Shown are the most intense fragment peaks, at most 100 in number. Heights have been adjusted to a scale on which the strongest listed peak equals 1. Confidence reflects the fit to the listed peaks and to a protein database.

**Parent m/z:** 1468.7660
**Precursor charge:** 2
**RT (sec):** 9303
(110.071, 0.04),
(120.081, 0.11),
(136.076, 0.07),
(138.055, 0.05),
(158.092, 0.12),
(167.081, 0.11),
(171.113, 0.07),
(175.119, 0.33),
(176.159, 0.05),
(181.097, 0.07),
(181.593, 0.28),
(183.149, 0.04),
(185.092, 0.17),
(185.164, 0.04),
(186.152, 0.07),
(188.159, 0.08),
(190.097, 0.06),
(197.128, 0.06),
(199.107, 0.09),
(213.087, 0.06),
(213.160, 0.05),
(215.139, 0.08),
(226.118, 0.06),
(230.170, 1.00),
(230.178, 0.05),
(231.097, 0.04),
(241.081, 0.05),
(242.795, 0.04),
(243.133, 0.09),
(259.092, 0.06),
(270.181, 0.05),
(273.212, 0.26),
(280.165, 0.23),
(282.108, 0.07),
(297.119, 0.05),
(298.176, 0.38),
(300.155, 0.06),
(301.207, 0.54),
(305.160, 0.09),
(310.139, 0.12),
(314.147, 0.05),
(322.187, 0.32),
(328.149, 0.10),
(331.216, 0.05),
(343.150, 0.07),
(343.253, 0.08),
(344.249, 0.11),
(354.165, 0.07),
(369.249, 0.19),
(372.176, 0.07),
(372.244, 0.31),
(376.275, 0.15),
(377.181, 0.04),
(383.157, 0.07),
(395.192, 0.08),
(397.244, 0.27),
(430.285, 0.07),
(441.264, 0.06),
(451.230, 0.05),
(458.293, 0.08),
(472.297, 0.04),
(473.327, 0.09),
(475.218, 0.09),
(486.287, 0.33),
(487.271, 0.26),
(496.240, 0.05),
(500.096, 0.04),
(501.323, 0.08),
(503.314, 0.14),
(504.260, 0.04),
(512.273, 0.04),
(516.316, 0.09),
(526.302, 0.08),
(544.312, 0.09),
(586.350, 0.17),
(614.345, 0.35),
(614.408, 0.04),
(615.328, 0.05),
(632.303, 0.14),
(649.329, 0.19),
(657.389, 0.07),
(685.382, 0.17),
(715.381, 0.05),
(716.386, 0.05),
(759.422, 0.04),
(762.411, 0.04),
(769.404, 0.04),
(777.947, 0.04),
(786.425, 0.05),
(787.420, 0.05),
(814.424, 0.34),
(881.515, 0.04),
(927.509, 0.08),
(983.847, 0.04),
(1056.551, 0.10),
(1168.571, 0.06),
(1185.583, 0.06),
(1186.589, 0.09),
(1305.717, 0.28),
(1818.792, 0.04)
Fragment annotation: y1 +R (175.119), y2 +F (322.187), y3 +E (451.230), y5 +PT (649.329), y6 +I (762.411), y11 (1305.717), b1 +[TMT6plex]-A (301.207), b2 +A (372.244), b3 +N (486.287), b4 +Q (614.345), b5 +A (685.382), b6 +E (814.424), b7 +L (927.509), b8 +E (1056.551), b9 +E (1185.583), y1-NH3 (158.092), y2-NH3 (305.160), y5-NH3 (632.303), b9-NH3 (1168.571), a1 (273.212), a2 (344.249), a3 (458.293), a4 (586.350), a5 (657.389), a6 (786.425), int PSL-H2O (280.165), int PSL (298.176), int PTE-H2O (310.139), int ANQ (314.147), int PTE (328.149), int ELE-H2O (354.165), int ELE (372.176), int PSLV (397.244), int PTEF (475.218), int PSLVF (544.312), immonium F (120.081), cleaved tag (230.170)
Top candidate: [TMT6plex]-AANQAELEEIAFDPSLVFIPTEFR (0.99)
Modified residues: a TMT 6/10/11-plex tag on the N-terminus | Bond coverage: 15 of 23 | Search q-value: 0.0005 | Measured neutral mass: 2935.517 Da | Order not fixed by the main ion series: I10-D13, P14-F18, P20-T21

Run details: Organism: Sus scrofa domesticus. Lung proteins extracted by boiling in SDS/NP-40 lysis buffer, BCA and in-gel quantitation, TMT 11-plex labelling, peptide fractionation, Orbitrap LC-MS with MS2, SPS-MS3 or RTS-MS3 acquisition. Experimental condition: material: lung tissue; tmt mix: control and hydrogen sulfide inhalation lung samples; fraction: fraction 4. Digestion protease: trypsin. Instrument used: Orbitrap Fusion Lumos. Fragmentation used: HCD.